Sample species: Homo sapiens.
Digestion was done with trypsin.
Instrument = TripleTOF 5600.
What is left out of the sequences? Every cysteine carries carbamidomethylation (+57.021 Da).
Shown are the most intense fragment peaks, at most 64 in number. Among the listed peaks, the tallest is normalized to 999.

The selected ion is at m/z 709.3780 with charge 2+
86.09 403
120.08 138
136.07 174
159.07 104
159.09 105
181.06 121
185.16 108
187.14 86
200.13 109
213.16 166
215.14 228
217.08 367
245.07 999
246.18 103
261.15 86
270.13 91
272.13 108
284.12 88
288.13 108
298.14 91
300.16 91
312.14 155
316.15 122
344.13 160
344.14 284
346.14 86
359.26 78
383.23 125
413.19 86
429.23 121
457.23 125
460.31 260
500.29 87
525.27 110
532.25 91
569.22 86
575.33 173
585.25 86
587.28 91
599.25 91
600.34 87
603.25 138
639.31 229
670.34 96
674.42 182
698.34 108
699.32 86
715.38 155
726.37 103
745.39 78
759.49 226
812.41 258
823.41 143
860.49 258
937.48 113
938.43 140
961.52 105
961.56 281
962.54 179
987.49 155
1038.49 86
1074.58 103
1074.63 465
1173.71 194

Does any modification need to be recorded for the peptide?
No, none.

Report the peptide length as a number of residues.
Peptide length = 12 residues.

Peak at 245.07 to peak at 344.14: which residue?
Subtraction gives 99.07, which matches the residue mass of valine (V) (99.07).

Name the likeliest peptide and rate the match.
DEVITWVDTIVK - very strong, 99%

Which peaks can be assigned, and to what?
159.09 (immonium W), 217.08 (a2), 245.07 (b2), 246.18 (y2), 316.15 (a3), 344.14 (b3), 359.26 (y3), 457.23 (b4), 460.31 (y4), 575.33 (y5), 674.42 (y6), 860.49 (y7), 961.52 (y8), 1074.63 (y9), 1173.71 (y10)

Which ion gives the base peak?
The peak at m/z 245.07 is the ion b2, which here means the first 2 residues (DE), charge 1+.

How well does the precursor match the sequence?
Computed m/z 709.3823, giving -6.1 ppm error.

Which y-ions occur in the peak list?
y2, y3, y4, y5, y6, y7, y8, y9 and y10.

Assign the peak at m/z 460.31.
The peak at m/z 460.31 comes from y4, that is, the last 4 residues (TIVK), charge 1+.